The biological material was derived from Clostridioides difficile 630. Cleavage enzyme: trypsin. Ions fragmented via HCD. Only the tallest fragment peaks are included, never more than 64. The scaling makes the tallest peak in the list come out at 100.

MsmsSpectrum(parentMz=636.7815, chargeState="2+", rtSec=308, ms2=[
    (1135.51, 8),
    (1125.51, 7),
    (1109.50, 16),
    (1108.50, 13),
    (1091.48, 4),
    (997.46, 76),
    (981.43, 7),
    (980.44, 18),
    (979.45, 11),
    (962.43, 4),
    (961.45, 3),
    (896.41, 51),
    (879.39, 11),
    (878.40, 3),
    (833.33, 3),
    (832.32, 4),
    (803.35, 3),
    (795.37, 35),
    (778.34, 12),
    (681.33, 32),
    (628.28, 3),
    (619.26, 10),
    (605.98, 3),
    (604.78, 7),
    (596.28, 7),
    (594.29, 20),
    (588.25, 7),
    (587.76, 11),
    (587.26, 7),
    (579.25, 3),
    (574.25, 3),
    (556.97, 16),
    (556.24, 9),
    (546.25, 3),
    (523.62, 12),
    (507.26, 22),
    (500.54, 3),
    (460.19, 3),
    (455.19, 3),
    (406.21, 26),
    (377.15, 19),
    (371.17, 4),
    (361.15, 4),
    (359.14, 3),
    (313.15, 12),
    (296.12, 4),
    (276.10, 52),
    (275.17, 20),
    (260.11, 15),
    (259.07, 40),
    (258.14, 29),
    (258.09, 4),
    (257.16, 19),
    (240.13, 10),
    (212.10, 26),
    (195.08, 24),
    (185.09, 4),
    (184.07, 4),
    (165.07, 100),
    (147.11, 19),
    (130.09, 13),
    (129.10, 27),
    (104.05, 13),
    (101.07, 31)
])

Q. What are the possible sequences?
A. M[Oxidation]QTTNSSTMQK
Probability correct: 99%

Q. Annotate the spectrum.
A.
| m/z | ion |
|---|---|
| 147.11 | y1 +K |
| 275.17 | y2 +Q |
| 406.21 | y3 +M |
| 507.26 | y4 +T |
| 594.29 | y5 +S |
| 681.33 | y6 +S |
| 795.37 | y7 +N |
| 896.41 | y8 +T |
| 997.46 | y9 +T |
| 1125.51 | y10 +Q |
| 276.10 | b2 +M[Oxidation]Q |
| 377.15 | b3 +T |
| 129.10 | y1-H2O |
| 130.09 | y1-NH3 |
| 257.16 | y2-H2O |
| 258.14 | y2-NH3 |
| 778.34 | y7-NH3 |
| 878.40 | y8-H2O |
| 879.39 | y8-NH3 |
| 979.45 | y9-H2O |
| 980.44 | y9-NH3 |
| 1108.50 | y10-NH3 |
| 212.10 | b2-CH4SO |
| 258.09 | b2-H2O |
| 259.07 | b2-NH3 |
| 313.15 | b3-CH4SO |
| 359.14 | b3-H2O |
| 803.35 | b8-CH4SO |
| 604.78 | p-CH4SO²⁺ |
| 260.11 | int MQ |
| 361.15 | int TMQ |
| 101.07 | imm Q |
| 104.05 | imm M |
| 1109.50 | y10-NH3 isotope |

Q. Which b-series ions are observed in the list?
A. b2 and b3.